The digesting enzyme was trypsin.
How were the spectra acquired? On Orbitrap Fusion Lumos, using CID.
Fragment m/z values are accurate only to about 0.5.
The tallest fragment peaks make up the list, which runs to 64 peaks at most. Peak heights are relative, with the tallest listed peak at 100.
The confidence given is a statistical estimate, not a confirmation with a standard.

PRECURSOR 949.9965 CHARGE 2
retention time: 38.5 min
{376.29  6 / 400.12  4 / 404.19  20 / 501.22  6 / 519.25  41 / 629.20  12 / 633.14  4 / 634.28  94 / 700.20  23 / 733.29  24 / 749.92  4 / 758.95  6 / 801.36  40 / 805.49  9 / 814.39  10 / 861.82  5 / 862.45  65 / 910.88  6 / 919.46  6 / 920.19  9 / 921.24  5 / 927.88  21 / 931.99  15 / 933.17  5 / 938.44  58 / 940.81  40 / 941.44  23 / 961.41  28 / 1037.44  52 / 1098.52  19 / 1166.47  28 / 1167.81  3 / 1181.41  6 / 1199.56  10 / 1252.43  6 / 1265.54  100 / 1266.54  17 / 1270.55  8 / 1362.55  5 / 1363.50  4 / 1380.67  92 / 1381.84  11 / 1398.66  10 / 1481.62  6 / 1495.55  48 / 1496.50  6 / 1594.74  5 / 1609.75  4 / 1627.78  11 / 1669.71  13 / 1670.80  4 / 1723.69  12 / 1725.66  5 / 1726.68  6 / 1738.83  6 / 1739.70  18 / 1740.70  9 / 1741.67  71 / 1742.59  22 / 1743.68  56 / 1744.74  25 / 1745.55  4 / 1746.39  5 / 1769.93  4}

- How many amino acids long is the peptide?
  Residue count: 14.

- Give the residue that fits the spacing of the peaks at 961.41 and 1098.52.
  Peak-to-peak difference 137.11; matches histidine (H), residue mass 137.06.

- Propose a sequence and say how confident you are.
  [TMTpro]-VDDVEVHTAQTQPR
Confidence in the match: very high, 99%

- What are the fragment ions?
  400.12 (y3 +QPR), 629.20 (y5 +QT), 700.20 (y6 +A), 801.36 (y7 +T), 938.44 (y8 +H), 1037.44 (y9 +V), 1166.47 (y10 +E), 1265.54 (y11 +V), 1380.67 (y12 +D), 1495.55 (y13 +D), 404.19 (b1 +[TMTpro]-V), 519.25 (b2 +D), 634.28 (b3 +D), 733.29 (b4 +V), 862.45 (b5 +E), 961.41 (b6 +V), 1098.52 (b7 +H), 1199.56 (b8 +T), 1270.55 (b9 +A), 1398.66 (b10 +Q), 1627.78 (b12 +TQ), 814.39 (b12++), 1362.55 (y12-H2O), 1181.41 (b8-H2O), 1252.43 (b9-H2O), 1481.62 (b11-H2O), 1609.75 (b12-H2O), 805.49 (b12-H2O++), 376.29 (a1), 940.81 (precursor-H2O++), 1266.54 (y11 13C), 1381.84 (y12 13C), 1496.50 (y13 13C)